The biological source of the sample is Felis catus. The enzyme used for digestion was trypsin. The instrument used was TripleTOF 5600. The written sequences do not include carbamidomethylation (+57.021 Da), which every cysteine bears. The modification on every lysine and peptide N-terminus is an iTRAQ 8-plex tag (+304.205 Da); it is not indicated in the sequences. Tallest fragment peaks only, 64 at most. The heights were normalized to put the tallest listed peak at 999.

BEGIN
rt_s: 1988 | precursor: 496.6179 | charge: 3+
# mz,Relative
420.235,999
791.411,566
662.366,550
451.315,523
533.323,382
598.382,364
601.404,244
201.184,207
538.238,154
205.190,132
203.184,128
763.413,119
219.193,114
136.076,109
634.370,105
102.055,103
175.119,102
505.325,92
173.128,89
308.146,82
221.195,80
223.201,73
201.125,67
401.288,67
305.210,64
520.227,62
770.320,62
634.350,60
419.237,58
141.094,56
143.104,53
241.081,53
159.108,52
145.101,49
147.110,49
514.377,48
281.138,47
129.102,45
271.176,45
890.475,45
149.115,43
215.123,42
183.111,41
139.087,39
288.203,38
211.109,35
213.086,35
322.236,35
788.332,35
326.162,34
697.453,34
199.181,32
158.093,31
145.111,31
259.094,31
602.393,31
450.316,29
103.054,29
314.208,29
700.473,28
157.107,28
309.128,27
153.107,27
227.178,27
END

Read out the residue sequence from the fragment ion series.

Precursor at m/z 496.6179 and 3+, hence neutral mass 1486.832 Da.

y ladder as read from the C-terminus, with water plus a proton (19.018) as the base:
y1 451.315: +432.297 = K(+304.21)
y2 598.382: +147.067 = F
y3 697.453: +99.071 = V
Step from the last y ion to MH+: 790.39 = a stretch that the mass alone does not identify

b ions read from the N-terminal end; the starting point is a proton (1.007):
b1 420.235: +419.228 = D with the terminal +304.21
b2 533.323: +113.088 = L/I
b3 662.366: +129.043 = E
b4 791.411: +129.045 = E
b5 890.475: +99.064 = V
From the final b ion to the whole peptide (MH+ minus water): 579.35 = tentatively F + K(+304.21), or K(+304.21) + M(+15.99), order unknown

So the match is DLEEVFK, and its mass works out to 1486.849 Da. These steps cannot tell L from I.

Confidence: 0.90
Interpreted peaks: 102.055 -> immonium E, 241.081 -> int. EE-H2O, 259.094 -> int. EE, 305.210 -> tag ion, 420.235 -> b(1), 451.315 -> y(1), 505.325 -> a(2), 533.323 -> b(2), 598.382 -> y(2), 634.370 -> a(3), 662.366 -> b(3), 697.453 -> y(3), 763.413 -> a(4), 791.411 -> b(4), 890.475 -> b(5)